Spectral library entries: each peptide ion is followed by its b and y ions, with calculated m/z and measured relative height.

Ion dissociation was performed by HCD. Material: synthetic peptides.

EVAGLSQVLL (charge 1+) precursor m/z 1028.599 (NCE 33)
357.177  51 b4
470.261  100 b5
557.293  30 b6
685.352  68 b7
784.420  53 b8

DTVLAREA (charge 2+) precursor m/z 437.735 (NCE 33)
217.082  37 b2
219.098  1 y2
280.164  2 y5^2+
316.150  6 b3
329.698  1 y6^2+
375.199  12 y3
446.236  64 y4
559.320  100 y5
658.388  39 y6

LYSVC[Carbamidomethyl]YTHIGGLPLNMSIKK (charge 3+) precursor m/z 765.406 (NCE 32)
147.113  24 y1
275.208  20 y2
277.155  49 b2
364.187  16 b3
388.292  5 y3
417.249  5 y7^2+
465.776  20 y8^2+
475.324  11 y4
704.411  13 y13^2+
720.407  15 y6
754.935  11 y14^2+
836.466  16 y15^2+
916.482  43 y16^2+
930.544  53 y8
966.016  16 y17^2+
1009.532  100 y18^2+
1024.456  9 b8
1091.063  13 y19^2+
1100.650  11 y10
1157.671  52 y11
1251.583  4 b11
1270.755  24 y12
1364.667  4 b12
1407.814  9 y13

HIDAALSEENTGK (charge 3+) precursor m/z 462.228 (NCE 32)
147.113  12 y1
204.134  15 y2
251.150  23 b2
305.182  17 y3
354.687  2 b7^2+
366.177  12 b3
382.675  2 y7^2+
419.225  15 y4
437.214  32 b4
439.217  1 y8^2+
508.251  100 b5
510.254  2 y10^2+
548.267  32 y5
621.336  16 b6
677.310  22 y6
708.367  1 b7
764.342  49 y7
877.426  3 y8

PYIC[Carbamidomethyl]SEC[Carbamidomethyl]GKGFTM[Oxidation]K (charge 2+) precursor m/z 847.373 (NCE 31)
147.113  4 y1
261.123  100 b2
294.148  11 y2
374.207  26 b3
395.196  12 y3
534.238  11 b4
542.264  2 y4
599.286  16 y5
621.270  4 b5
660.773  13 y11^2+
717.315  33 y12^2+
727.381  3 y6
750.313  6 b6
774.320  3 b13^2+
784.402  10 y7
798.846  14 y13^2+
910.343  3 b7
944.433  12 y8
1073.475  7 y9
1095.460  6 b9
1152.481  4 b10
1160.507  19 y10
1299.550  6 b11
1320.538  37 y11
1400.597  5 b12
1433.622  15 y12
1596.686  3 y13

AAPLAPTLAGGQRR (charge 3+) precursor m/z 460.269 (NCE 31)
143.081  5 b2
175.119  9 y1
240.134  2 b3
353.218  1 b4
379.225  1 y7^2+
424.255  3 b5
429.749  2 y8^2+
478.275  65 y9^2+
513.794  100 y10^2+
570.336  55 y11^2+
573.322  2 y5
618.862  44 y12^2+
644.359  1 y6